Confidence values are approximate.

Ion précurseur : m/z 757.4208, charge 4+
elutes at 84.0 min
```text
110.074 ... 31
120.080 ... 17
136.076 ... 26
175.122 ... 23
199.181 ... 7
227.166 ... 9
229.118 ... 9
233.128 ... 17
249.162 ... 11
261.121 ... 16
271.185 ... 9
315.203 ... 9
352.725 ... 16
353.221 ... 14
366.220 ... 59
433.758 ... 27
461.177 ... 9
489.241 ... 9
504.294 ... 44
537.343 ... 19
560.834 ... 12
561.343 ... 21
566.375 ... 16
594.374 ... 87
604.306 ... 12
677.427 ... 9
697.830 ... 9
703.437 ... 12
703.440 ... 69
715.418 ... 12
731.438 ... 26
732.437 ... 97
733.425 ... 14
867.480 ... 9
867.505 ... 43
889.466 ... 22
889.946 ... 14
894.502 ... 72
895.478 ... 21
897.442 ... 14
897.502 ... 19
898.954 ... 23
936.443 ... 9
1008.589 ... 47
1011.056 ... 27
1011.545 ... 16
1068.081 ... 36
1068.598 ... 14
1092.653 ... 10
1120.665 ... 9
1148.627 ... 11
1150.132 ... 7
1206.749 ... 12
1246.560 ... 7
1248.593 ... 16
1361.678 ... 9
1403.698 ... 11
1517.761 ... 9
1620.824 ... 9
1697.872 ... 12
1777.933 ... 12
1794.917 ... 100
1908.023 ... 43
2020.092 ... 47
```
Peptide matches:
#1 GRLPLGHYIIIPYINTNREEEFLLR 90%
Formula: C140H220N38O37
Calculated mass: 3025.6502 Da
Intensity explained: 39%
Bonds covered: 7 of 24
Order not shown by the fragments: G1-L5, I11-L24
Assignments:
```text
110.074 ... 31 [Imm-H]
120.080 ... 17 [Imm-F]
136.076 ... 26 [Imm-Y]
175.122 ... 23 [y1]
199.181 ... 7 [unassigned]
227.166 ... 9 [unassigned]
229.118 ... 9 [unassigned]
233.128 ... 17 [unassigned]
249.162 ... 11 [unassigned]
261.121 ... 16 [unassigned]
271.185 ... 9 [unassigned]
315.203 ... 9 [unassigned]
352.725 ... 16 [unassigned]
353.221 ... 14 [unassigned]
366.220 ... 59 [b7^2]
433.758 ... 27 [unassigned]
461.177 ... 9 [unassigned]
489.241 ... 9 [unassigned]
504.294 ... 44 [b9^2]
537.343 ... 19 [b5]
560.834 ... 12 [b10^2]
561.343 ... 21 [unassigned]
566.375 ... 16 [a6]
594.374 ... 87 [b6]
604.306 ... 12 [unassigned]
677.427 ... 9 [unassigned]
697.830 ... 9 [unassigned]
703.437 ... 12 [unassigned]
703.440 ... 69 [a7]
715.418 ... 12 [unassigned]
731.438 ... 26 [b7]
732.437 ... 97 [unassigned]
733.425 ... 14 [unassigned]
867.480 ... 9 [unassigned]
867.505 ... 43 [unassigned]
889.466 ... 22 [unassigned]
889.946 ... 14 [unassigned]
894.502 ... 72 [b8]
895.478 ... 21 [unassigned]
897.442 ... 14 [unassigned]
897.502 ... 19 [unassigned]
898.954 ... 23 [unassigned]
936.443 ... 9 [unassigned]
1008.589 ... 47 [unassigned]
1011.056 ... 27 [unassigned]
1011.545 ... 16 [unassigned]
1068.081 ... 36 [unassigned]
1068.598 ... 14 [unassigned]
1092.653 ... 10 [unassigned]
1120.665 ... 9 [b10]
1148.627 ... 11 [y18^2]
1150.132 ... 7 [unassigned]
1206.749 ... 12 [unassigned]
1246.560 ... 7 [unassigned]
1248.593 ... 16 [unassigned]
1361.678 ... 9 [unassigned]
1403.698 ... 11 [y11-NH3]
1517.761 ... 9 [unassigned]
1620.824 ... 9 [unassigned]
1697.872 ... 12 [unassigned]
1777.933 ... 12 [unassigned]
1794.917 ... 100 [unassigned]
1908.023 ... 43 [unassigned]
2020.092 ... 47 [y16]
```

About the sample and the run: The sample comes from Cyprinus carpio. Conditions of this sample: material: skin mucus; treatment: non-exposed control; group: non-exposed control. The peptides come from proteins digested with trypsin. Acquisition was done on TripleTOF 5600.